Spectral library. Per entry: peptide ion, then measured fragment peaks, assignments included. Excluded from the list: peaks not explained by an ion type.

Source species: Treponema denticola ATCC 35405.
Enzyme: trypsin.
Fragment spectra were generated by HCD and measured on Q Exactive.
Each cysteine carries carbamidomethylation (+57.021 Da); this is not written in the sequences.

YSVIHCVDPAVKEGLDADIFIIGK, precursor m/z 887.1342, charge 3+
120.0810=432 "imm F"
129.1024=1000 "y1-H2O"
130.0864=150 "y1-NH3"
136.0758=230 "imm Y"
141.1024=100 "internal PA-CO"
147.1130=210 "y1"
169.0974=220 "internal PA"
186.1238=142 "y2-H2O"
187.0718=45 "internal EG"
187.1079=78 "y2-NH3"
199.1807=72 "internal II-CO"
201.1237=45 "internal LD-CO"
204.1344=659 "y2"
223.1080=98 "a2"
227.1755=42 "internal II"
228.1707=65 "internal VK"
229.1179=49 "internal LD"
233.0921=141 "b2-H2O"
233.1651=82 "internal IF-CO"
240.1348=53 "internal KE-H2O"
251.1029=154 "b2"
251.1502=135 "internal IH"
258.1446=39 "internal KE"
261.1599=105 "internal IF"
268.1654=93 "internal PAV"
284.1243=66 "internal DPA"
286.1400=43 "internal GLD"
298.0970=206 "internal HC"
300.1549=62 "internal EGL"
302.0986=78 "internal DAD"
317.2184=445 "y3"
332.1608=370 "b3-H2O"
350.1705=117 "b3"
374.2442=45 "internal IFI"
375.1327=102 "internal CVD"
376.1853=57 "internal DIF"
383.1921=44 "internal VDPA"
397.1674=104 "internal HCV"
411.1808=53 "internal IHC"
415.1828=111 "internal EGLD"
428.2506=45 "internal AVKE"
430.3028=141 "y4"
447.2256=59 "internal ADIF"
487.7233=44 "b8++"
512.1928=444 "internal HCVD"
572.3220=122 "y11-H2O++"
577.3710=99 "y5"
600.3148=194 "b5"
690.4544=51 "y6"
732.3542=87 "a6"
760.3408=144 "b6"
859.4138=90 "b7"
892.4327=53 "b16++"
956.4337=57 "b8-H2O"
974.4407=459 "b8"
985.4700=132 "b18++"
991.5469=48 "y9"
1142.5305=151 "b10"
1161.6526=54 "y11"
1241.6002=136 "b11"
1290.7003=51 "y12"
ID confidence: high

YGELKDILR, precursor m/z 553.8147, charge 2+
136.0759=1000 "imm Y"
158.0926=55 "y1-NH3"
159.0767=70 "internal GE-CO"
175.1192=379 "y1"
187.0715=140 "internal GE"
193.0974=126 "a2"
199.1813=12 "internal IL-CO"
201.1237=26 "internal DI-CO"
221.0923=462 "b2"
227.1756=11 "internal IL"
229.1192=41 "internal DI"
242.1869=63 "internal LK"
244.1302=19 "internal KD"
271.1763=71 "y2-NH3"
288.2029=77 "y2"
300.1556=39 "internal GEL"
314.1949=30 "y5-NH3++"
322.1407=44 "a3"
322.7085=67 "y5++"
350.1348=239 "b3"
357.2144=48 "internal LKD"
379.2504=65 "y6++"
401.2875=393 "y3"
434.7662=82 "y7-H2O++"
463.2203=12 "b4"
470.2977=28 "internal LKDI"
472.2829=180 "y8++"
499.2886=39 "y4-NH3"
516.3152=503 "y4"
627.3821=45 "y5-NH3"
644.4096=511 "y5"
706.3376=10 "b6"
740.4681=26 "y6-NH3"
757.4935=324 "y6"
868.5236=13 "y7-H2O"
886.5363=103 "y7"
926.5348=26 "y8-NH3"
943.5585=246 "y8"
ID confidence: high

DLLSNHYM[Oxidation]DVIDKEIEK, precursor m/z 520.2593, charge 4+
129.1025=496 "y1-H2O"
130.0864=229 "y1-NH3"
136.0759=483 "imm Y"
147.1131=262 "y1"
201.1236=1000 "a2"
229.1185=140 "b2"
258.1441=113 "y2-H2O"
276.1561=52 "y2"
321.1308=56 "internal SNH-H2O"
339.1419=39 "internal SNH"
355.1632=33 "internal DKE-H2O"
373.1753=40 "internal DKE"
389.2426=64 "y3"
486.2576=69 "internal IDKE"
500.2742=48 "y4-H2O"
518.2848=56 "y4"
563.1950=32 "internal HYM[Oxidation]D"
646.3866=60 "y5"
761.4055=131 "y6"
874.4883=65 "y7"
ID confidence: high

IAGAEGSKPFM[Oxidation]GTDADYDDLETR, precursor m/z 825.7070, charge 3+
120.0814=114 "imm F"
129.0662=257 "internal AG"
136.0760=194 "imm Y"
141.0657=63 "internal GT-H2O"
157.1339=1000 "a2"
158.0932=79 "y1-NH3"
159.0770=90 "internal GT"
175.1192=297 "y1"
185.1287=704 "b2"
187.0716=137 "internal EG"
198.1244=110 "internal SK-H2O"
200.1035=166 "internal AGA"
201.0868=128 "internal AE"
216.1341=237 "internal SK"
217.1337=153 "internal PF-CO"
226.1555=60 "internal KP"
242.1503=784 "b3"
245.1282=172 "internal PF"
255.1459=137 "internal GSK-H2O"
256.0930=73 "internal EGS-H2O"
258.1085=213 "internal GAE"
259.1392=102 "y2-NH3"
273.1565=81 "internal GSK"
274.1039=61 "internal EGS"
276.1670=618 "y2"
285.1924=165 "a4"
313.1869=92 "b4"
315.1299=60 "internal GAEG"
329.1456=156 "internal AGAE"
344.1471=71 "internal DDL"
392.1641=134 "internal PFM[Oxidation]"
394.1265=52 "internal DYD"
405.2110=122 "y3"
518.2947=706 "y4"
616.2952=52 "y5-NH3"
633.3217=621 "y5"
665.2593=74 "internal PFM[Oxidation]GTD"
748.3484=324 "y6"
849.3696=125 "y15-CH4SO++"
881.3732=60 "y15++"
911.4034=683 "y7"
945.4149=59 "y16++"
1009.4208=49 "y8-NH3"
1026.4373=289 "y8"
1097.4752=483 "y9"
1212.5040=282 "y10"
1313.5439=84 "y11"
1352.5591=62 "y12-H2O"
1370.5746=362 "y12"
1453.6150=153 "y13-CH4SO"
1517.6134=56 "y13"
1697.7316=601 "y15-CH4SO"
1761.7289=154 "y15"
ID confidence: high